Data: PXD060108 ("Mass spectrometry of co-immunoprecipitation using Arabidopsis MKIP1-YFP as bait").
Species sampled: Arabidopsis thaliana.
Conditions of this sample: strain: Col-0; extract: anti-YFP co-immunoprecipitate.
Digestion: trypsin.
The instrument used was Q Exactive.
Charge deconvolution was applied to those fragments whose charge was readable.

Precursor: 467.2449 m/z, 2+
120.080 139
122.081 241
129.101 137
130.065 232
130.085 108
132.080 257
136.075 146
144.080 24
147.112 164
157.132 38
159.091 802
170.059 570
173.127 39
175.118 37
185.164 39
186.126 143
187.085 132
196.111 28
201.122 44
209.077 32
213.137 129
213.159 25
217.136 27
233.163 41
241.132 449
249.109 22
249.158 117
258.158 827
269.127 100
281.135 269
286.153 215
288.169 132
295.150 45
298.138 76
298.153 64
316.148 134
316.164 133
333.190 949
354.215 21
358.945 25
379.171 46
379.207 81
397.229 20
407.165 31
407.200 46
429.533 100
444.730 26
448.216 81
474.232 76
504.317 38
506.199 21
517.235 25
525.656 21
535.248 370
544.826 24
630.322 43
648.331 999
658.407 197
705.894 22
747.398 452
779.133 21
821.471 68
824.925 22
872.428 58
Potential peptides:
1) WVLSDWK	99%
Elemental formula: C46H64N10O11 | Share of listed intensity explained: 56% | Bonds covered: 6 of 6 | Neutral mass: 932.475 Da | Residues whose order the peaks leave open: none
Fragment matches:
- 129.101: y_1-H2O
- 130.085: y_1-NH3
- 147.112: y_1
- 159.091: imm. W
- 173.127: LS-CO internal
- 185.164: VL-CO internal
- 201.122: LS internal
- 213.159: VL internal
- 258.158: a_2
- 286.153: b_2
- 298.138: LSD-H2O internal
- 316.148: LSD internal
- 316.164: y_2-NH3
- 333.190: y_2
- 448.216: y_3
- 517.235: y_4-H2O
- 535.248: y_4
- 630.322: y_5-H2O
- 648.331: y_5
- 747.398: y_6